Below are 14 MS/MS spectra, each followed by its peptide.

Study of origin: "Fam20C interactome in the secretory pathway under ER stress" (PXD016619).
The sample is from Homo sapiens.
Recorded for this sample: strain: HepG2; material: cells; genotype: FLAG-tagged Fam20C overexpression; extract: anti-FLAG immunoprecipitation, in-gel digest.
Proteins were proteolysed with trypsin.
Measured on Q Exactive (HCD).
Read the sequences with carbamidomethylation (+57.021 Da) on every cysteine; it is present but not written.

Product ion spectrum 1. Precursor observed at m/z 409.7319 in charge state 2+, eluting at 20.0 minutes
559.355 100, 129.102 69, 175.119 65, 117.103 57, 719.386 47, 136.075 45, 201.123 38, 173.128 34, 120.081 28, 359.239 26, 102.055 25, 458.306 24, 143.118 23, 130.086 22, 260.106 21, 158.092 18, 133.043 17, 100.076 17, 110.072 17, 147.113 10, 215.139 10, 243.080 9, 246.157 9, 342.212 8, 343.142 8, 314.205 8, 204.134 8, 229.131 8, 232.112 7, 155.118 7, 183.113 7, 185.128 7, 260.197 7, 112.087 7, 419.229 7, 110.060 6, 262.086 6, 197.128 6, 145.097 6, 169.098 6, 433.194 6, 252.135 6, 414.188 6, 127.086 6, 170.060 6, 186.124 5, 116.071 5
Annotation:
mz,ion
112.087,imm R-NH3
133.043,imm C(cam)
158.092,y1-NH3
175.119,y1
229.131,y2-NH3
232.112,a2
246.157,y2
260.106,b2
314.205,int TVL
342.212,y3-NH3
343.142,b3-H2O
359.239,y3
458.306,y4
559.355,y5
719.386,y6
Plausible peptides: {"VCTVLAR": 0.99}

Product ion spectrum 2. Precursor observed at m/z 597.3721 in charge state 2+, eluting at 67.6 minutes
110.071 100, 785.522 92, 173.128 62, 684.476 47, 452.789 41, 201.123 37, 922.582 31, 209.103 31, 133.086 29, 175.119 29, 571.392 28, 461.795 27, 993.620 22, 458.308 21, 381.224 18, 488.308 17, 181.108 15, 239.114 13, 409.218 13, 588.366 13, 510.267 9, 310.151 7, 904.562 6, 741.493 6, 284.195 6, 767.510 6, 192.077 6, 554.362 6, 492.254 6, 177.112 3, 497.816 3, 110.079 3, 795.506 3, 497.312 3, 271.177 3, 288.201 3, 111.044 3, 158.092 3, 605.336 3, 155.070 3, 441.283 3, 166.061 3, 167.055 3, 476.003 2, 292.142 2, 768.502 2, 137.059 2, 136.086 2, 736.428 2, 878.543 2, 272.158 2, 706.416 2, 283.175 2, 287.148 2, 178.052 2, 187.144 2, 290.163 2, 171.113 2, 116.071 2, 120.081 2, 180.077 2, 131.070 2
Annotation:
mz,ion
110.071,imm H
158.092,y1-NH3
171.113,int LG
173.128,a2
175.119,y1
181.108,int AH-CO
201.123,b2
209.103,int AH
239.114,int HT
271.177,y2-NH3
272.158,b3
284.195,int LLG
288.201,y2
292.142,int AHT-H2O
310.151,int AHT
381.224,a4
409.218,b4
441.283,y4-NH3
452.789,y8-H2O++
458.308,y4
461.795,y8++
488.308,y9-H2O++
492.254,b5-H2O
497.312,y9++
497.816,y9++ isotope
510.267,b5
554.362,y5-NH3
571.392,y5
588.366,parent-H2O++
605.336,b6-H2O
684.476,y6
736.428,b7
767.510,y7-H2O
768.502,y7-NH3
785.522,y7
922.582,y8
993.620,y9
Plausible peptides: {"SLAHTLLGLLR": 0.99}

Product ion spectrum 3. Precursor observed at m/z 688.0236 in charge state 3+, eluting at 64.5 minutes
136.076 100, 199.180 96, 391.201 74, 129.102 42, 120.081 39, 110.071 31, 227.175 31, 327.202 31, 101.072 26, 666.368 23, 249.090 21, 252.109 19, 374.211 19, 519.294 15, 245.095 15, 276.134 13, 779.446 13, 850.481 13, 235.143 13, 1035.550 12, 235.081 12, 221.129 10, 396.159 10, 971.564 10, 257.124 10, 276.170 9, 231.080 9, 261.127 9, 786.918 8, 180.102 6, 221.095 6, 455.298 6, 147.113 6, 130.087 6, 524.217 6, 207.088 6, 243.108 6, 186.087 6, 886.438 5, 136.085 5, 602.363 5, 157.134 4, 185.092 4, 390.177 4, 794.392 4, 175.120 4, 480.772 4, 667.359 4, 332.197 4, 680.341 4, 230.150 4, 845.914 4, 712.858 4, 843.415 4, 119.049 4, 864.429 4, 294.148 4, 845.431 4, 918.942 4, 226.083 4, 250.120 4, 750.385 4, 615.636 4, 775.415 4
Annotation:
mz,ion
101.072,imm Q
120.081,imm F
129.102,y1-H2O
130.087,y1-NH3
136.076,imm Y
147.113,y1
186.087,int GQ
199.180,a2
221.095,int M[Oxidation]T-CO
227.175,b2
230.150,y2-CH4SO
231.080,int M[Oxidation]T-H2O
243.108,int QN
245.095,int PM[Oxidation]
249.090,int M[Oxidation]T
257.124,int GQA
261.127,int IM[Oxidation]
276.134,int FQ
276.170,int FK
294.148,y2
327.202,y3-CH4SO
332.197,int ALF
374.211,b3
390.177,int FQN
391.201,y3
396.159,int M[Oxidation]TF
455.298,y4-CH4SO
519.294,y4
524.217,int M[Oxidation]TFQ
602.363,y5-CH4SO
666.368,y5
750.385,b6
779.446,y6
850.481,y7
864.429,b7
971.564,y9-CH4SO
Plausible peptides: {"LIM[Oxidation]TFQNYGQALFKPM[Oxidation]K": 0.99}

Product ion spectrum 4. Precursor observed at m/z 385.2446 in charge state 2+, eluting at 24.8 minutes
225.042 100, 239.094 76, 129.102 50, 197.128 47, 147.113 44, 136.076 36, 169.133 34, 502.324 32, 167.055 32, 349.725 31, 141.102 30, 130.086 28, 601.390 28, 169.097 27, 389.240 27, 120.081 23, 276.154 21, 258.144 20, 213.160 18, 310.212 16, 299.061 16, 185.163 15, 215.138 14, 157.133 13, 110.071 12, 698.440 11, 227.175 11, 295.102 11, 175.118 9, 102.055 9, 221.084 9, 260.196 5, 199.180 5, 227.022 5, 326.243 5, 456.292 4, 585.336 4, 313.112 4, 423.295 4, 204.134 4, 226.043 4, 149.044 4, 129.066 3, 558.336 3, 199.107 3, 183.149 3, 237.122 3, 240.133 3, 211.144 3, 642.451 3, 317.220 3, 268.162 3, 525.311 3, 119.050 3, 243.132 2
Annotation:
mz,ion
102.055,imm E
129.102,y1-H2O
130.086,y1-NH3
141.102,a2
147.113,y1
169.097,b2
258.144,y2-H2O
268.162,b3
276.154,y2
310.212,int PVI
326.243,int VIL
349.725,y6++
389.240,y3
423.295,int PVIL
502.324,y4
601.390,y5
698.440,y6
Plausible peptides: {"APVILEK": 0.99}

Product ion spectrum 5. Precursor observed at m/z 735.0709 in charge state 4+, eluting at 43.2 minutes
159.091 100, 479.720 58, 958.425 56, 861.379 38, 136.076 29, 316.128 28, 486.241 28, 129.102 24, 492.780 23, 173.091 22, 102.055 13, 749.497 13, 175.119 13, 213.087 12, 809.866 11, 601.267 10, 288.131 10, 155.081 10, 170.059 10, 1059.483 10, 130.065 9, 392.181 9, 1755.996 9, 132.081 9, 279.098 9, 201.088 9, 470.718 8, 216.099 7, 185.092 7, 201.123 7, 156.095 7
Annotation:
mz,ion
102.055,imm E
136.076,imm Y
159.091,imm W
173.091,a2
175.119,y1
185.092,int DP-CO
201.088,b2
213.087,int DP
279.098,int DY
288.131,int EW-CO
316.128,int EW
470.718,y8-H2O++
479.720,y8++
486.241,y4
601.267,y5
861.379,y7
958.425,y8
1059.483,y9
Plausible peptides: {"AEWEVDPDYCEEVKQTPPYDSSHR": 0.90}

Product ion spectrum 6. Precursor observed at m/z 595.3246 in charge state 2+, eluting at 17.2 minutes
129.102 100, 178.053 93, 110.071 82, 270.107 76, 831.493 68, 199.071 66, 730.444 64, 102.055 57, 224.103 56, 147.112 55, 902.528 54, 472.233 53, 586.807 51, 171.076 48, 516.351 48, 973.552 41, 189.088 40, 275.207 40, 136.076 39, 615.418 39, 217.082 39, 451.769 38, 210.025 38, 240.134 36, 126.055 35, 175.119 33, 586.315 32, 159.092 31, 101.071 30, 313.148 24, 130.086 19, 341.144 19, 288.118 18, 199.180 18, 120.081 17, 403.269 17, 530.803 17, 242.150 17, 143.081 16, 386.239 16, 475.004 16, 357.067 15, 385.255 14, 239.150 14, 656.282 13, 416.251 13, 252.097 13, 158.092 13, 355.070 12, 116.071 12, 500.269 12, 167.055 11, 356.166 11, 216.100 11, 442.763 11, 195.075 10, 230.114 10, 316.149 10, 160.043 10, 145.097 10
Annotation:
mz,ion
101.071,imm Q
102.055,a1
129.102,y1-H2O
130.086,y1-NH3
143.081,int AA
147.112,y1
189.088,a2
199.071,b2-H2O
217.082,b2
230.114,int SAA
242.150,int LQ
270.107,b3-H2O
275.207,y2
288.118,b3
316.149,int TDV
341.144,b4-H2O
385.255,y3-H2O
386.239,y3-NH3
403.269,y3
416.251,y7++
442.763,y8-H2O++
451.769,y8++
516.351,y4
530.803,y10++
586.315,parent-H2O++
586.807,parent-NH3++
615.418,y5
656.282,b7-H2O
730.444,y6
831.493,y7
902.528,y8
Plausible peptides: {"ESAATDVLQKK": 0.99}

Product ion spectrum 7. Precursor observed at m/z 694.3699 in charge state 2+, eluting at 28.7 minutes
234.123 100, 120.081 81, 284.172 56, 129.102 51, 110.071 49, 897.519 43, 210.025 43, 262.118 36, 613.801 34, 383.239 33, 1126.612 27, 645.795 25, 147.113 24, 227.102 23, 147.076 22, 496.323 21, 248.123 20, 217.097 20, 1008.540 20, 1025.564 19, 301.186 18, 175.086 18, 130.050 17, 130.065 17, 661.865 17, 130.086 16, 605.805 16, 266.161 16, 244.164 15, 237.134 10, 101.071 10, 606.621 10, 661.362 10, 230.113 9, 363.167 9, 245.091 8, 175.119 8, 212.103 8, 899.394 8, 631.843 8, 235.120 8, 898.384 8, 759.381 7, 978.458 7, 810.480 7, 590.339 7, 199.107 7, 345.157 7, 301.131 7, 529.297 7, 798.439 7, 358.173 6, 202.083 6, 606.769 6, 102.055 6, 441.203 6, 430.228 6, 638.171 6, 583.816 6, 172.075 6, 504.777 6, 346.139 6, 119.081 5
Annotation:
mz,ion
101.071,imm Q
110.071,imm H
120.081,imm F
129.102,y1-H2O
130.086,y1-NH3
147.113,y1
202.083,int SN
212.103,int TQ-H2O
230.113,int TQ
234.123,a2
237.134,int VH
245.091,b2-NH3
262.118,b2
266.161,y2-H2O
284.172,y2
345.157,b3-H2O
346.139,b3-NH3
363.167,b3
383.239,y3
496.323,y4
504.777,y9-NH3++
810.480,y7
897.519,y8
1008.540,y9-NH3
1025.564,y9
1126.612,y10
Plausible peptides: {"NFTQSSNLIVHK": 0.99}

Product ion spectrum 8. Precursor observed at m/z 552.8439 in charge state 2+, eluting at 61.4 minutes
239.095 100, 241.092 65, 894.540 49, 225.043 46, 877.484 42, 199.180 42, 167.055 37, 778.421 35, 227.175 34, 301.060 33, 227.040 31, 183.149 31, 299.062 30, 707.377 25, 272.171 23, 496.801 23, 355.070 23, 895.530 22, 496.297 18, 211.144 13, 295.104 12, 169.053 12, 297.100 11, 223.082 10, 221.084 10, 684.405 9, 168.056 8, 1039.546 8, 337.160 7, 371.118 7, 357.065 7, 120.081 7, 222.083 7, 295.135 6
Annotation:
mz,ion
183.149,a2
211.144,b2
272.171,y2
496.297,y9++
684.405,y6
894.540,y8
Plausible peptides: {"LPPLVALEPR": 0.90}

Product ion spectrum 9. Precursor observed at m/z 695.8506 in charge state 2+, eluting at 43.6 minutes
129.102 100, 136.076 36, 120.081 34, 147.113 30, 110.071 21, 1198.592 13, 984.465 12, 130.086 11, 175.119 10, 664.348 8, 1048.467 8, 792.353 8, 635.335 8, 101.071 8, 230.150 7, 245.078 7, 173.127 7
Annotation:
mz,ion
120.081,imm F
129.102,y1-H2O
130.086,y1-NH3
136.076,imm Y
147.113,y1
230.150,b2
635.335,y5-CH4SO
984.465,b8
1048.467,y8
1198.592,y10-CH4SO
Plausible peptides: {"KTLDSFYEM[Oxidation]LK": 0.90}

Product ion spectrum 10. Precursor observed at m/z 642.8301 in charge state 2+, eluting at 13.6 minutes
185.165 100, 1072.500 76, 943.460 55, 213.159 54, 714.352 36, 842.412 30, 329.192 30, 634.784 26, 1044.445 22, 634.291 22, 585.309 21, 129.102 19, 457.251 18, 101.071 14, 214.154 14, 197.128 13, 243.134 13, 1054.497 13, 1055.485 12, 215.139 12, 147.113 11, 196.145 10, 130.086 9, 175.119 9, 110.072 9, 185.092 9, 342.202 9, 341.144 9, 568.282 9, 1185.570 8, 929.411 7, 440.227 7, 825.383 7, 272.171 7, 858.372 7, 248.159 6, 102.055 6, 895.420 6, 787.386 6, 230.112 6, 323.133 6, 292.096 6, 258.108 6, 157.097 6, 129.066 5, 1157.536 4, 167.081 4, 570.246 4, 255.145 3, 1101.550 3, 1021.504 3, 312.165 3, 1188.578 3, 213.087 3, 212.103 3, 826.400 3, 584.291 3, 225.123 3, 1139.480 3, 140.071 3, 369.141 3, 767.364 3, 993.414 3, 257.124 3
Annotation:
mz,ion
101.071,imm Q
102.055,imm E
175.119,y1
185.165,a2
212.103,int TQ-H2O
213.159,b2
215.139,int LE-CO
225.123,int LE-H2O
230.112,int TQ
243.134,int LE
255.145,y2-NH3
257.124,int QQ
258.108,int QE
272.171,y2
312.165,y3-NH3
329.192,y3
342.202,b3
440.227,y4-NH3
457.251,y4
568.282,y5-NH3
584.291,y10-H2O++
585.309,y5
714.352,y6
825.383,y7-NH3
842.412,y7
943.460,y8
1054.497,y9-H2O
1072.500,y9
Plausible peptides: {"VLETQEQQGPR": 0.99}

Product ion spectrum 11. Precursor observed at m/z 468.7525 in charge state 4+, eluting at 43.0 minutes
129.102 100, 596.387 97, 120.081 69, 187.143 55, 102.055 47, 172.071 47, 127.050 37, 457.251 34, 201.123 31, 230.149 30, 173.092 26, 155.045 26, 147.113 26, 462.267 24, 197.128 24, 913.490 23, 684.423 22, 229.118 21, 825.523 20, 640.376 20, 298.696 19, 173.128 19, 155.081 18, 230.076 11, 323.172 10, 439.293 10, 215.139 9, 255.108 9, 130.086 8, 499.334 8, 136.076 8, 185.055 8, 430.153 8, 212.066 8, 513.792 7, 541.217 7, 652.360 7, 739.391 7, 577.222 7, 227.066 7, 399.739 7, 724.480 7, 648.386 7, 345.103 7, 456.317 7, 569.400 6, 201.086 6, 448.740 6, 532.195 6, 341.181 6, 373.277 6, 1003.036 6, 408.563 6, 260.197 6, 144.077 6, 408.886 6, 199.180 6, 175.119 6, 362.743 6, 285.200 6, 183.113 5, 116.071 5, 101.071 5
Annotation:
mz,ion
102.055,imm E
120.081,imm F
129.102,y1-H2O
130.086,y1-NH3
147.113,y1
173.092,a2
201.086,b2
285.200,y2-H2O
298.696,y5++
362.743,y6++
430.153,b4
456.317,int IITK
499.334,y4
577.222,b5
596.387,y5
648.386,y11++
724.480,y6
825.523,y7
Plausible peptides: {"AEDNFEDIITKPPVRK": 0.99}

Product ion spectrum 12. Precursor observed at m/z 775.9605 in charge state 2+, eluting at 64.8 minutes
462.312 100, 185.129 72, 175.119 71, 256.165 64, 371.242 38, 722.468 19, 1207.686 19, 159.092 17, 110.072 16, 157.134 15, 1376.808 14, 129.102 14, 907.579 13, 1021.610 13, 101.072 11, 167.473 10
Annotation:
mz,ion
157.134,a2
159.092,imm W
175.119,y1
185.129,b2
256.165,b3
371.242,y3
462.312,y8++
722.468,y6-NH3
1021.610,y9-NH3
1207.686,y10-NH3
1376.808,b13
Plausible peptides: {"LAAAWDALIVRPVR": 0.90}

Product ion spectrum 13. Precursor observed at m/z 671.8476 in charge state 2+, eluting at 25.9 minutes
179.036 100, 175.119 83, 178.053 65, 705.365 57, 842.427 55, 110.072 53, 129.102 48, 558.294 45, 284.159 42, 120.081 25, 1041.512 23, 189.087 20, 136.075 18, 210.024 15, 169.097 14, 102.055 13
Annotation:
mz,ion
110.072,imm H
120.081,imm F
175.119,y1
189.087,b2
284.159,b3-H2O
558.294,y6
705.365,y7
842.427,y8
1041.512,y10
Plausible peptides: {"TSLAQHFTAGPGR": 0.99}

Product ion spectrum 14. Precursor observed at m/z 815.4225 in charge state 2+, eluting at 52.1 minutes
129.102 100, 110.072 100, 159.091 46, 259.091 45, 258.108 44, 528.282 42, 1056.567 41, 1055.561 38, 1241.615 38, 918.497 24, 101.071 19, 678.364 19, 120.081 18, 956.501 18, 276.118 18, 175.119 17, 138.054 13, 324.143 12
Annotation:
mz,ion
101.071,imm Q
110.072,imm H
120.081,imm F
159.091,imm W
258.108,y2-H2O
259.091,y2-NH3
276.118,y2
324.143,int HW
528.282,b9++
918.497,b8
1055.561,b9
1056.567,b9 isotope
Plausible peptides: {"KLFSQNTVHWLQE": 0.90}